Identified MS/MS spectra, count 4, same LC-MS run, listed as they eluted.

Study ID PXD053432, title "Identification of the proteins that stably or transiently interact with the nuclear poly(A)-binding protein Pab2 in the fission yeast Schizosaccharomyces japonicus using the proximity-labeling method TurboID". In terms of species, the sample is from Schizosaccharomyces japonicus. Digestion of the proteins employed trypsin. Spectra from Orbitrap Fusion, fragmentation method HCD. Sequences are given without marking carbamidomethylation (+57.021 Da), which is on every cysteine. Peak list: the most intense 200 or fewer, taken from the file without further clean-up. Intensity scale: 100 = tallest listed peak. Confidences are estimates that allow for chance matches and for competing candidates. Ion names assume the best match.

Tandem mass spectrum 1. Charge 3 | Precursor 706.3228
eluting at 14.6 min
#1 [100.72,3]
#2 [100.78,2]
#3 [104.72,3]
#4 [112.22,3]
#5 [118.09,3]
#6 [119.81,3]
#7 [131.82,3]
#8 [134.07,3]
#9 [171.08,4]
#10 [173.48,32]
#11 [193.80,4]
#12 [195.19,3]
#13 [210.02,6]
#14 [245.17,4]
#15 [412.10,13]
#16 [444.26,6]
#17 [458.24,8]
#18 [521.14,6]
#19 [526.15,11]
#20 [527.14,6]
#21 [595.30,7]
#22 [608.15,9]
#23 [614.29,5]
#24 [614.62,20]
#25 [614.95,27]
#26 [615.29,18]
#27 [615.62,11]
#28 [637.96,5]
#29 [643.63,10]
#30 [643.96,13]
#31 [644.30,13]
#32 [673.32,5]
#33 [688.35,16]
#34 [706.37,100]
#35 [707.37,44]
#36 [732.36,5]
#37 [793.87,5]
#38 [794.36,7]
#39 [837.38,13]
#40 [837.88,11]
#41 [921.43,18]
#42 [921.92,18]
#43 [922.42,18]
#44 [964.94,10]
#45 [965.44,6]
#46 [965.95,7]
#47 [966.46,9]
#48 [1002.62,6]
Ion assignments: {"171.08": "b2-H2O", "458.24": "y4", "595.30": "y5", "614.62": "y16^3", "614.95": "y16^3+i", "615.29": "y16^3+2i", "615.62": "y16^3+3i", "643.63": "y17^3", "643.96": "y17^3+i", "644.30": "y17^3+2i", "732.36": "y6", "793.87": "y13^2", "837.38": "y14^2", "837.88": "y14^2+i", "921.43": "y16^2", "921.92": "y16^2+i", "922.42": "y16^2+2i", "964.94": "y17^2", "965.44": "y17^2+i", "966.46": "y8"}
Likeliest peptide: TSSPASNQQSYPHHHPEGR (prob. 90%)
Taxon: Schizosaccharomyces japonicus

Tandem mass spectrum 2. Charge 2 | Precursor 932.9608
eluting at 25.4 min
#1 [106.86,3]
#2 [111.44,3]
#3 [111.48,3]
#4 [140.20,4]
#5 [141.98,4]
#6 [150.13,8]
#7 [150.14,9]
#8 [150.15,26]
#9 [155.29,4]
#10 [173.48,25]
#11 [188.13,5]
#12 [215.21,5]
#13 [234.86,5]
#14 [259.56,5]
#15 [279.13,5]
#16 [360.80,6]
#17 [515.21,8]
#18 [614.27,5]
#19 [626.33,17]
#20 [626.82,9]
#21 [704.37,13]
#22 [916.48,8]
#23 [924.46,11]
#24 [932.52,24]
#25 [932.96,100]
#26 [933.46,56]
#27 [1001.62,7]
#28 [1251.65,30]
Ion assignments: {"515.21": "b5", "614.27": "b6", "626.33": "y11^2", "626.82": "y11^2+i", "704.37": "y13^2", "916.48": "y8", "924.46": "precursor-NH3^2", "932.96": "precursor^2", "933.46": "precursor^2+i", "1251.65": "y11"}
Likeliest peptide: DVQDGVPTHTQEQAALR (prob. 90%)
Taxon: Schizosaccharomyces japonicus

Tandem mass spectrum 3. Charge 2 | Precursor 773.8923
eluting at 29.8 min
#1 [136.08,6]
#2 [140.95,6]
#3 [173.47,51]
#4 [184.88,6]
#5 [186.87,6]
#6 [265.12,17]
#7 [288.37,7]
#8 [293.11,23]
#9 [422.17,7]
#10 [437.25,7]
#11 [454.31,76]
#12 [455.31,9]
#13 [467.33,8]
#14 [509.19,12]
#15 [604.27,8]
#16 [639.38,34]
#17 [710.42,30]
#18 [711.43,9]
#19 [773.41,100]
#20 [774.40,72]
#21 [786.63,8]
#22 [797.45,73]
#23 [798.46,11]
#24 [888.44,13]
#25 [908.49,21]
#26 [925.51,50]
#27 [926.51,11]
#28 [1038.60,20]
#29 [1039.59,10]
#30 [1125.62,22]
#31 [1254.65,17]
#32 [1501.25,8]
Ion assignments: {"136.08": "Y immonium", "265.12": "a2", "293.11": "b2", "454.31": "y4", "455.31": "y4+i", "509.19": "b4", "604.27": "b5-H2O", "639.38": "y6", "710.42": "y7", "711.43": "y7+i", "797.45": "y8", "798.46": "y8+i", "908.49": "y9-NH3", "925.51": "y9", "926.51": "y9+i", "1038.60": "y10", "1125.62": "y11", "1254.65": "y12"}
Likeliest peptide: YEESLQSAGQPPLK (prob. 99%)
Taxon: Schizosaccharomyces japonicus

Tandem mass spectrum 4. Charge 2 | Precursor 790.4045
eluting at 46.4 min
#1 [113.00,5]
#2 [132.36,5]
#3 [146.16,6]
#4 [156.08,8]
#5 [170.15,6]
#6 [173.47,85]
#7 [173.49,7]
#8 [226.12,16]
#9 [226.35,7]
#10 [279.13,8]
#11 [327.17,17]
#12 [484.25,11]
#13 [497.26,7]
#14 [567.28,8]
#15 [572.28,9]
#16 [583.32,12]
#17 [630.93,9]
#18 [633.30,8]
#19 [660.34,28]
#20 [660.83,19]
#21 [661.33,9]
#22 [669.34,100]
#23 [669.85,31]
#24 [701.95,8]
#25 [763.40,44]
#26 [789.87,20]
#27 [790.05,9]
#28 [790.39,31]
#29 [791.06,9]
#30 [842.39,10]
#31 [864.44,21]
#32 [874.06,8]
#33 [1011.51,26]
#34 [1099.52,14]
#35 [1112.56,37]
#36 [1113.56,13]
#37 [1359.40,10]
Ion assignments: {"226.12": "PQ internal", "327.17": "PQT internal", "497.26": "y9-H2O^2", "567.28": "y5", "660.34": "y12-H2O^2", "660.83": "y12-NH3^2", "661.33": "y12-NH3^2+i", "669.34": "y12^2", "669.85": "y12^2+i", "763.40": "y7", "864.44": "y8", "1011.51": "y9", "1112.56": "y10", "1113.56": "y10+i"}
Likeliest peptide: ELPQTFTPVADFSK (prob. 90%)
Taxon: Schizosaccharomyces japonicus